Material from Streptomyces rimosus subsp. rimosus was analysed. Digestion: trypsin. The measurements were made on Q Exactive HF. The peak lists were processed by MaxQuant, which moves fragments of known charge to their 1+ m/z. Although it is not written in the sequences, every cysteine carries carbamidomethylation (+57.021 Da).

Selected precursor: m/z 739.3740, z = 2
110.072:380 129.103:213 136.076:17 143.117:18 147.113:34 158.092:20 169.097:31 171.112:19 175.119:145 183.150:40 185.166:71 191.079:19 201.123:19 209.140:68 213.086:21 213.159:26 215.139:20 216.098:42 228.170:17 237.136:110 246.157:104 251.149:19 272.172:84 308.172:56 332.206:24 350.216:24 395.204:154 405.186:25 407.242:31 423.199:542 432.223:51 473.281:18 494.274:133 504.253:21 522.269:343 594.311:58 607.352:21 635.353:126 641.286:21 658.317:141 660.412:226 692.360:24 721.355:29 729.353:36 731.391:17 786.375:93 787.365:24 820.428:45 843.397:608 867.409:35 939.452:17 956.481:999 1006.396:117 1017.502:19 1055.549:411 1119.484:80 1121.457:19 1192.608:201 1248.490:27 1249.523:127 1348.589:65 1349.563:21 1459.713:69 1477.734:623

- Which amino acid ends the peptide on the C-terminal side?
  Arginine, written R.

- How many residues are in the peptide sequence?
  Length: 15 residues.

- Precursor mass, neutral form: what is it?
  1476.733 Da, calculated as (m/z − 1.00728) × 2.

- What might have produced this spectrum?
  DGLHVLGGAPEGEAR
Certainty: very strong, 99%
Runners-up: none in contention

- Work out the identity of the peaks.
  110.072 Imm-H | 143.117 int(GL-CO) | 158.092 y1-NH3 | 169.097 int(AP) | 171.112 int(GL) | 175.119 y1 | 185.166 int(VL-CO) | 209.140 int(HV-CO) | 213.159 int(VL) | 237.136 int(HV) | 246.157 y2 | 251.149 int(LH) | 308.172 int(GLH) | 350.216 int(LHV) | 395.204 a4 | 405.186 b4-H2O | 407.242 int(GLHV) | 423.199 b4 | 432.223 y4 | 494.274 a5 | 504.253 b5-H2O | 522.269 b5 | 635.353 b6 | 641.286 y6-NH3 | 658.317 y6 | 729.353 y7 | 731.391 b8-H2O | 786.375 y8 | 820.428 b9 | 843.397 y9 | 939.452 y10-NH3 | 956.481 y10 | 1055.549 y11 | 1192.608 y12 | 1477.734 precursor

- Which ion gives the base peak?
  m/z 956.481: y10, the last 10 residues (LGGAPEGEAR), charge 1+.

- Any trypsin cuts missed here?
  Zero.